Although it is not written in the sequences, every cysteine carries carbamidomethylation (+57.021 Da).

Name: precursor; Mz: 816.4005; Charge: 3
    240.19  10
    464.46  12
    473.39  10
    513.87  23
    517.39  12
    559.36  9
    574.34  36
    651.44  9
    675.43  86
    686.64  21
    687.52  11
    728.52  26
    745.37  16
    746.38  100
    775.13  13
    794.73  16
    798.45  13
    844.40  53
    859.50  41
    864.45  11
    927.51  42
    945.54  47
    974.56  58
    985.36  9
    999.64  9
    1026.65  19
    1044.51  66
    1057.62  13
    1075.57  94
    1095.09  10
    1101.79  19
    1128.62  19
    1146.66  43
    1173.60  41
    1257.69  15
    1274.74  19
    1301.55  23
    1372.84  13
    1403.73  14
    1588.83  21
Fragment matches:
| m/z | ion |
|---|---|
| 464.46 | b9-H2O++ |
| 473.39 | b9++ |
| 517.39 | y4+ |
| 559.36 | b5+ |
| 574.34 | y5+ |
| 651.44 | b12++ |
| 675.43 | y6+ |
| 686.64 | b13++ |
| 745.37 | b7+ |
| 746.38 | y7+ |
| 794.73 | b15++ |
| 844.40 | b8+ |
| 859.50 | y8+ |
| 927.51 | b9-H2O+ |
| 945.54 | b9+ |
| 974.56 | y9+ |
| 1026.65 | b10-H2O+ |
| 1044.51 | b10+ |
| 1057.62 | y10-H2O+ |
| 1075.57 | y10+ |
| 1146.66 | y11+ |
| 1173.60 | b11+ |
| 1257.69 | y12-NH3+ |
| 1274.74 | y12+ |
| 1301.55 | b12+ |
| 1372.84 | b13+ |
| 1403.73 | y13+ |
| 1588.83 | b15+ |
Matches:
- KAEETGEVTVEQATDIATGVENR [high]
PTMs: none
Mass error: -1.1 ppm
Share of listed intensity explained: 85%
Observed mass: 2446.180 Da
Order not shown by the fragments: K1-T5, G6-E7, V20-R23

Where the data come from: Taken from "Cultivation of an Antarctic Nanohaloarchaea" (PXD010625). Sample details: run type: fraction series; organism: Candidatus Nanohaloarchaeum antarcticus with Halorubrum lacusprofundi (enrichment co-culture); material: cells (whole cell protein extract); extract: SDS-PAGE gel slice, in-gel trypsin digest; fraction: gel slice below 52 kDa. Proteolysis was carried out with trypsin. Spectra were acquired on Orbitrap Fusion Lumos. Fragment tolerance: 0.5 m/z.